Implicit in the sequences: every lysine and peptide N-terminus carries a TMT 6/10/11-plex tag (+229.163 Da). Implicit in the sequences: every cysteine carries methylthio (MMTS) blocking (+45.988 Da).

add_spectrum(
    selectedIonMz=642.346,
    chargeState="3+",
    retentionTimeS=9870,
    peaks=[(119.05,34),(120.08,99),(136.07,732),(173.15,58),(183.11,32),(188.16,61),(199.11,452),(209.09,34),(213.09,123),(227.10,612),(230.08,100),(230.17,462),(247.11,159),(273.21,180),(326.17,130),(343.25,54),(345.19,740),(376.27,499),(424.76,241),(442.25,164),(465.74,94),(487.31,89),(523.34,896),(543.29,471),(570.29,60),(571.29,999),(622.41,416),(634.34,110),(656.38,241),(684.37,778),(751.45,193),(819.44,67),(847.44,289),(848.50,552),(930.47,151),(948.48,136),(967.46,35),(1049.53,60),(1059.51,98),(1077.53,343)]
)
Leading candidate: DPEIYTEPEVFK
How sure: near certain
Runners-up: none
Modifications: only the fixed ones; Calculated mass: 1924.0235 Da; Explained intensity: 89%; Bonds covered: 11 of 11; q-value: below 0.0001; Neutral mass: 1924.016 Da
Explained peaks: imm. F at 120.08, imm. Y at 136.07, int PE-CO at 199.11, int PE-H2O at 209.09, int PE at 227.10, whole tag at 230.17, int PEV at 326.17, b1 at 345.19, y1 at 376.27, y5(2+) at 424.76, b2 at 442.25, y2 at 523.34, a3 at 543.29, b3 at 571.29, y3 at 622.41, a4 at 656.38, b4 at 684.37, y4 at 751.45, a5 at 819.44, b5 at 847.44, y5 at 848.50, b6-H2O at 930.47, b6 at 948.48, a7 at 1049.53, b7-H2O at 1059.51, b7 at 1077.53

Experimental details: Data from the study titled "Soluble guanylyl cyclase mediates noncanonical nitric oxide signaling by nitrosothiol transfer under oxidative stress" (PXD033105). The study's record names Mus musculus and Rattus norvegicus. Peptides were produced with trypsin as the protease. Note that the instrument was Q Exactive HF.